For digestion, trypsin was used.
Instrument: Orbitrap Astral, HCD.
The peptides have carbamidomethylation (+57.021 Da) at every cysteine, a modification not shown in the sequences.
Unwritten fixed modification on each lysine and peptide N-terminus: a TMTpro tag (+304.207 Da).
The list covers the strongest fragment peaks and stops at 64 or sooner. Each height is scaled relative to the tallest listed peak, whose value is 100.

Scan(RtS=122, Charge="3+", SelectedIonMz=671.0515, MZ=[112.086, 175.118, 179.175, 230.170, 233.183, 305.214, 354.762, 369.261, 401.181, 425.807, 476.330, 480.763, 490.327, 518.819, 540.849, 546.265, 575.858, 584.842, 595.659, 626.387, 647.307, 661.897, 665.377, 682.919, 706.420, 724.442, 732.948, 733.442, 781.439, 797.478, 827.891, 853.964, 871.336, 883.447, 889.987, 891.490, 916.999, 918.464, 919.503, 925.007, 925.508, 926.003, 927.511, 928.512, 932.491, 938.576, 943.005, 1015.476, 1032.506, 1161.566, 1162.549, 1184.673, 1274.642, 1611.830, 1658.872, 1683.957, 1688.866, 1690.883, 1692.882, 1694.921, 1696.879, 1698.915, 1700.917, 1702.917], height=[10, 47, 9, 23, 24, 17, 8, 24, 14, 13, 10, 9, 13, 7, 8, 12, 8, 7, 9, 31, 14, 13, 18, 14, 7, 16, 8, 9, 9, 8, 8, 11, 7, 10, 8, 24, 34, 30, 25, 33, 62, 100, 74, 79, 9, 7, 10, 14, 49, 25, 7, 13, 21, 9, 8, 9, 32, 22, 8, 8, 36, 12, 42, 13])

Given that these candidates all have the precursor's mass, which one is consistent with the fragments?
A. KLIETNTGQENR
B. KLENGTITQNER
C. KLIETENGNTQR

Selected: B, KLENGTITQNER. Matches among the b and y ions: 8 for A, 15 for B and 5 for C.

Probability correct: 0.99
Peaks accounted for:
y9	1032.506
y1	175.118
b6++	626.387
y8	918.464
y10	1161.566
b1++	369.261
y11	1274.642
parent-NH3+++	665.377
whole tag	305.214
b8-H2O++	724.442
y9-NH3	1015.476
y5	647.307
b7++	682.919
y3-NH3	401.181
b3++	490.327
b2++	425.807
y4	546.265
imm(R-NH3)	112.086
b8++	733.442
b9++	797.478
b5++	575.858